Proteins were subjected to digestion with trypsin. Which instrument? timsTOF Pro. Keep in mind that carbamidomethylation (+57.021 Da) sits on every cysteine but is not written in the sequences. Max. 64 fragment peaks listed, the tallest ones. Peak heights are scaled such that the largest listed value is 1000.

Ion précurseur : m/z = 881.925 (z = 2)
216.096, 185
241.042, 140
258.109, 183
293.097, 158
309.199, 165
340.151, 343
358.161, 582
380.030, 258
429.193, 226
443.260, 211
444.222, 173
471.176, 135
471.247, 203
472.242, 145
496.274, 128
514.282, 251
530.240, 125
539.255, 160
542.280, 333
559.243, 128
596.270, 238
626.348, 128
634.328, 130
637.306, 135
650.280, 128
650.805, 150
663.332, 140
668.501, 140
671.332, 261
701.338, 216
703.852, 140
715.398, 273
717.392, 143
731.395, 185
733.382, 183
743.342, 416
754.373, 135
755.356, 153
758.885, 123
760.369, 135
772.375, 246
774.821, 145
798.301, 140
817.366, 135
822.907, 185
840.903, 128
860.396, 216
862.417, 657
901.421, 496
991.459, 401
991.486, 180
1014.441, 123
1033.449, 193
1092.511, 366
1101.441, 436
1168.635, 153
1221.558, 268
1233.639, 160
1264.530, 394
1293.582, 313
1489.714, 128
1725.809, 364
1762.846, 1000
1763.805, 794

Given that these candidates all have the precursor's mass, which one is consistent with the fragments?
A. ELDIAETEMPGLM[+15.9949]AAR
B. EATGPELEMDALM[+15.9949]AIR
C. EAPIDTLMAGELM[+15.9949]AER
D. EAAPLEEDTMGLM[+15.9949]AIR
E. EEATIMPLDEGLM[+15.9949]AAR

Candidate A, ELDIAETEMPGLM[+15.9949]AAR. Matches among the b and y ions: 12 for A, 0 for B, 0 for C, 0 for D and 2 for E.

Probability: 95%
Matched peaks: [(1762.846, "p"), (862.417, "y8"), (358.161, "b3"), (901.421, "b8"), (991.459, "y9"), (1092.511, "y10"), (340.151, "b3-18"), (542.280, "b5"), (1221.558, "y11"), (671.332, "b6"), (772.375, "b7"), (471.247, "b4"), (731.395, "y7"), (754.373, "b7-18"), (634.328, "y6"), (1014.441, "b9-18")]